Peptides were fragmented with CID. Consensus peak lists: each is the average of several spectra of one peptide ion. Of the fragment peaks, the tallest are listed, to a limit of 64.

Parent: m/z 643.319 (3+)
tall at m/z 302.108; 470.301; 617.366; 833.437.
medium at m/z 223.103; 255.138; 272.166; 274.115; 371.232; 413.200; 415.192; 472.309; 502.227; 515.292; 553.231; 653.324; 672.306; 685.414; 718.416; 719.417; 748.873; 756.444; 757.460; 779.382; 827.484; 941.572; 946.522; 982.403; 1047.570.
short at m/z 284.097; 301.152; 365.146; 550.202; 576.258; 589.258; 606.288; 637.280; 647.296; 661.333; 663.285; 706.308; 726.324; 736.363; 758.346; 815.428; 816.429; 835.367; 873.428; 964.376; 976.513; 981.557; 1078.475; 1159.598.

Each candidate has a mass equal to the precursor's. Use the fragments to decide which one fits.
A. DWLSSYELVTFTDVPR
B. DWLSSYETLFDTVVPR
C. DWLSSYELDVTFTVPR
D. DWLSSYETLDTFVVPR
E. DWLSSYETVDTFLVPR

Best fit: D
Per candidate, the matched b and y ions number 7 for A, 11 for B, 7 for C, 13 for D and 9 for E.

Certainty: very high, 99%
Matched peaks: 255.138: y2-NH3, 272.166: y2, 274.115: a2, 284.097: b2-H2O, 302.108: b2, 371.232: y3, 415.192: b3, 470.301: y4, 502.227: b4, 515.292: y9-H2O++, 589.258: b5, 617.366: y5, 661.333: y11-H2O++, 718.416: y6, 815.428: y7-H2O, 816.429: y7-NH3, 833.437: y7, 946.522: y8, 964.376: b8-H2O, 982.403: b8, 1047.570: y9, 1159.598: y10-NH3